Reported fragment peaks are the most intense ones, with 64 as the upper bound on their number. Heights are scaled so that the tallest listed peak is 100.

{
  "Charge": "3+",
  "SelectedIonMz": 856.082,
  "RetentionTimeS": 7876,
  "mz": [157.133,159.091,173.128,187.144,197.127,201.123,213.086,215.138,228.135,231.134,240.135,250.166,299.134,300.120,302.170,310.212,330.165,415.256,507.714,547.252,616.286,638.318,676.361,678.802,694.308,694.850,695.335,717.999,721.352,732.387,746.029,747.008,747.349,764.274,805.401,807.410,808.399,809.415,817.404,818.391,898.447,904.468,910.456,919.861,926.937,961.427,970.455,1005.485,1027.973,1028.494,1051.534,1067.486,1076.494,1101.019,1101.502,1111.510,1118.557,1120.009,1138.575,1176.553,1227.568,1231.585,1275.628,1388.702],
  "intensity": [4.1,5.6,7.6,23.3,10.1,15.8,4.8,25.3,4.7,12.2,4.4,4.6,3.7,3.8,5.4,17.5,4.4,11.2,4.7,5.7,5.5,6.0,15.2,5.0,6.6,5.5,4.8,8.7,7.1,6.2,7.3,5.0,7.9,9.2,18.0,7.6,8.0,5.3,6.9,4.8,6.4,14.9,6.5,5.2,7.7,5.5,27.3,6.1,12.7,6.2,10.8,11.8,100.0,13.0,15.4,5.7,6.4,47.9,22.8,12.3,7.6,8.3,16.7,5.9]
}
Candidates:
#1 LTISPDSGYEDIHSFVEGTLTER: 99%
Elemental formula: C112H172N28O41; Theoretical neutral mass: 2565.2235 Da; Bonds covered: 14 of 22; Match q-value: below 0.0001; Precursor neutral mass: 2565.224 Da; Residues the ladder does not order: G8-D11, G18-R23
Fragment assignments: 676.361 y6; 805.401 y7; 904.468 y8; 1051.534 y9; 1138.575 y10; 1275.628 y11; 638.318 y11^2; 1388.702 y12; 694.850 y12^2; 926.937 y16^2; 970.455 y17^2; 1027.973 y18^2; 1076.494 y19^2; 1120.009 y20^2; 747.008 y20^3; 1176.553 y21^2; 818.391 y22^3; 215.138 b2; 415.256 b4; 1067.486 y19-H2O^2; 1111.510 y20-NH3^2; 197.127 b2-H2O; 310.212 b3-H2O; 187.144 a2; 173.128 internal-IS-CO; 201.123 internal-IS; 213.086 internal-PD; 300.120 internal-SPD; 302.170 internal-TIS; 747.349 y20^3 isotope

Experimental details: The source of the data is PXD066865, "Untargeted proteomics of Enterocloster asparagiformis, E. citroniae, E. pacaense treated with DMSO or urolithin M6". Recorded for this sample: material: cell lysate; treatment: vehicle (DMSO); time: 4 h. Protein cleavage by trypsin. Acquisition was done on Orbitrap Fusion.